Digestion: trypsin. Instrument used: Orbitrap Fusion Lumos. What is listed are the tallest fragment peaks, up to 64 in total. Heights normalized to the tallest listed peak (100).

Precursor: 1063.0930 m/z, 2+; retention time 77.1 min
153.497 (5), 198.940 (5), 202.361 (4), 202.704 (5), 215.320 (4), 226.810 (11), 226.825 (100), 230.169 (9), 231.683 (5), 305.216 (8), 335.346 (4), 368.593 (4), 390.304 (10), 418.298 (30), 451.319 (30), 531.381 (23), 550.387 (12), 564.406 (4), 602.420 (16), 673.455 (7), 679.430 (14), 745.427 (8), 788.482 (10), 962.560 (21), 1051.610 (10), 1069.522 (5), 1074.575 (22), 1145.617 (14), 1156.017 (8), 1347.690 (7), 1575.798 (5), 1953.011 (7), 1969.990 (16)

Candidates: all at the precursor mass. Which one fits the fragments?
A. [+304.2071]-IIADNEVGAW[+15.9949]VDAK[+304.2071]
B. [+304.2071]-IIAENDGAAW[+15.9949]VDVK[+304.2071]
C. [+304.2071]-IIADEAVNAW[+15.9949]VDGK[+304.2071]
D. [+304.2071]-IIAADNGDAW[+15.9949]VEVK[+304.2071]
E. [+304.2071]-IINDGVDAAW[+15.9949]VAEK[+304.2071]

The answer is [+304.2071]-IIAADNGDAW[+15.9949]VEVK[+304.2071], option D. Compare the matched b and y ions: 4 for A, 6 for B, 4 for C, 13 for D and 3 for E.

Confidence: 0.90
Marked peaks: cleaved tag 305.22, a1 390.30, b1 418.30, y1 451.32, b2 531.38, y2 550.39, b3 602.42, b4 673.46, y3 679.43, b5 788.48, y5-H2O 962.56, y6 1051.61, b8 1074.58, b9 1145.62, b10 1347.69, b12 1575.80